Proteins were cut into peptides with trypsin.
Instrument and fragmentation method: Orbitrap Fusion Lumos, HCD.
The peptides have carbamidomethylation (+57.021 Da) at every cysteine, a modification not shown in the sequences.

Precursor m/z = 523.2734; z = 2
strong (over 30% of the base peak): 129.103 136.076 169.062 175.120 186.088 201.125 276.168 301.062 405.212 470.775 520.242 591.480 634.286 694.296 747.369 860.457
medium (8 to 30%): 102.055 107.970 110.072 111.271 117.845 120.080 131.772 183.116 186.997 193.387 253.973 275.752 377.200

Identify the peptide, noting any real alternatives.
GQIINDETR
Assignment confidence: almost certain, 99%

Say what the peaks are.
imm. E at 102.055; b2-NH3 at 169.062; y1 at 175.120; b2 at 186.088; y2 at 276.168; y3 at 405.212; y4 at 520.242; y5 at 634.286; y6 at 747.369; y7 at 860.457

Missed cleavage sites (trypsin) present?
The peptide contains none.